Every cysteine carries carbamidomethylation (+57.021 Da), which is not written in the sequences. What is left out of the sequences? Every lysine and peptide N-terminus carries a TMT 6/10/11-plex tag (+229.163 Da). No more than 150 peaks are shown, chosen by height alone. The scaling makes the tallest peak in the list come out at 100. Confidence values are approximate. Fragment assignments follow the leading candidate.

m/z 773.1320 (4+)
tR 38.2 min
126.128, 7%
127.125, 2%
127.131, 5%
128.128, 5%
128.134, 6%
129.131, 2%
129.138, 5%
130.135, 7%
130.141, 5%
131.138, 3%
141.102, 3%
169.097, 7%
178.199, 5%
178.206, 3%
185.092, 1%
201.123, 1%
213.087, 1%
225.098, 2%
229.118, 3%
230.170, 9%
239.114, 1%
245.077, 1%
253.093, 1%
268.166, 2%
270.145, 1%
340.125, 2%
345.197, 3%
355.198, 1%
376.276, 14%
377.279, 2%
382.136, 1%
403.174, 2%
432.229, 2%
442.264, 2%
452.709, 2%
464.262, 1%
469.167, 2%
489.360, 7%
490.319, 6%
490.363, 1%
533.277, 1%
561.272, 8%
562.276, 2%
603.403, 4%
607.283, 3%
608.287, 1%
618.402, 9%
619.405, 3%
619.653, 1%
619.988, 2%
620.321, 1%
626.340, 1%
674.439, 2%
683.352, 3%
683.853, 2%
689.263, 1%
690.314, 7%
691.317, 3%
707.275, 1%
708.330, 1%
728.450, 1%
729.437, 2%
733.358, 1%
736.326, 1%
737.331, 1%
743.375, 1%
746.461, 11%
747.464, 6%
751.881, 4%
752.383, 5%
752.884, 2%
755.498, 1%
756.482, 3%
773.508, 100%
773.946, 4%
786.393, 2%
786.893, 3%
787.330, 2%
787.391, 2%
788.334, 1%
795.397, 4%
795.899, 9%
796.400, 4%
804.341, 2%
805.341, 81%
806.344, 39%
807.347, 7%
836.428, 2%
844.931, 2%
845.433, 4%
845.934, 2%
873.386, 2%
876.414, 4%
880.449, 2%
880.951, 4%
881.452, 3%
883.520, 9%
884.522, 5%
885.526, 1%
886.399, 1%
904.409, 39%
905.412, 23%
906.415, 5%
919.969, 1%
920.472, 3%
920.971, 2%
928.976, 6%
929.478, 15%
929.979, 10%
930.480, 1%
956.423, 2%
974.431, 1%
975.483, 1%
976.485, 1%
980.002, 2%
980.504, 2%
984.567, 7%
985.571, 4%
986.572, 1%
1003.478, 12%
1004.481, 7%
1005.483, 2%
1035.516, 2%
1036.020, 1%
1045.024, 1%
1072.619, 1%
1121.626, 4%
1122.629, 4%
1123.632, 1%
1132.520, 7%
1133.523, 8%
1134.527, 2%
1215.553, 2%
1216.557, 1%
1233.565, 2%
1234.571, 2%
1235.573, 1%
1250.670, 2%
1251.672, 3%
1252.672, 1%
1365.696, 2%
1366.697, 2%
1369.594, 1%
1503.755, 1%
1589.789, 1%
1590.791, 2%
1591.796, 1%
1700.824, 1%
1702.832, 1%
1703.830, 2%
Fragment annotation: 376.276 y1 +K | 489.360 y2 +I | 618.402 y3 +E | 746.461 y4 +Q | 883.520 y5 +H | 442.264 y5++ | 984.567 y6 +T | 1121.626 y7 +H | 1250.670 y8 +E | 1365.696 y9 +D | 683.352 y9++ | 751.881 y10++ +H | 1589.789 y11 +S | 795.397 y11++ | 844.931 y12++ +V | 880.449 y13++ +A | 928.976 y14++ +P | 619.653 y14+++ | 345.197 b1 +D | 432.229 b2 +S | 561.272 b3 +E | 690.314 b4 +E | 805.341 b5 +D | 904.409 b6 +V | 1003.478 b7 +V | 1132.520 b8 +E | 1233.565 b9 +T | 728.450 y4-H2O | 729.437 y4-NH3 | 786.393 y11-H2O++ | 919.969 y14-H2O++ | 1035.516 y16-NH3++ | 787.330 b5-H2O | 886.399 b6-H2O | 1215.553 b9-H2O | 533.277 a3 | 876.414 a6 | 975.483 a7 | 141.102 int(PA-CO) | 169.097 int(PA) | 201.123 int(VE-CO) | 225.098 int(SH) | 229.118 int(VE) | 239.114 int(HT) | 245.077 int(ED) | 253.093 int(HD) | 268.166 int(PAV) | 270.145 int(TPA) | 340.125 int(SHD) | 355.198 int(PAVS) | 382.136 int(HDE) | 469.167 int(SHDE) | 607.283 int(PAVSHD) | 230.170 cleaved tag | 126.128 reporter | 127.125 reporter | 127.131 reporter | 128.128 reporter | 128.134 reporter | 129.131 reporter | 129.138 reporter | 130.135 reporter | 130.141 reporter | 131.138 reporter | 377.279 y1 isotope | 490.363 y2 isotope | 562.276 b3 isotope | 608.287 int(PAVSHD) isotope | 619.405 y3 isotope | 619.988 y14+++ isotope | 620.321 y14+++ 2nd isotope | 683.853 y9++ isotope | 691.317 b4 isotope | 747.464 y4 isotope | 752.383 y10++ isotope | 752.884 y10++ 2nd isotope | 786.893 y11-H2O++ isotope | 787.391 y11-H2O++ 2nd isotope | 788.334 b5-H2O isotope | 806.344 b5 isotope | 807.347 b5 2nd isotope | 845.433 y12++ isotope | 845.934 y12++ 2nd isotope | 880.951 y13++ isotope | 881.452 y13++ 2nd isotope | 884.522 y5 isotope | 885.526 y5 2nd isotope | 905.412 b6 isotope | 906.415 b6 2nd isotope | 976.485 a7 isotope | 985.571 y6 isotope | 986.572 y6 2nd isotope | 1004.481 b7 isotope | 1005.483 b7 2nd isotope | 1036.020 y16-NH3++ isotope | 1122.629 y7 isotope | 1123.632 y7 2nd isotope | 1133.523 b8 isotope | 1134.527 b8 2nd isotope | 1216.557 b9-H2O isotope | 1234.571 b9 isotope | 1235.573 b9 2nd isotope | 1251.672 y8 isotope | 1252.672 y8 2nd isotope | 1366.697 y9 isotope | 1590.791 y11 isotope | 1591.796 y11 2nd isotope
Proposed sequence: DSEEDVVETPAVSHDEHTHQEIK (confidence 99%)
Modifications: only the fixed ones | Intensity explained: 72% | Backbone bonds with an ion: 22 of 22 | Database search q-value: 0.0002 | Protein's organism: Mus musculus

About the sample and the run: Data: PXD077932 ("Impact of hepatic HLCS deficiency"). Sample species: Mus musculus. Sample details: run type: fraction series; material: liver; genotype: Hlcs floxed; time: 24 h fasted; tmt mix: eGFP-injected control and iCre-injected Hlcs liver knockout; fraction: 13. Digestion protease: trypsin. MS instrument: Orbitrap Fusion Lumos | fragmentation: HCD.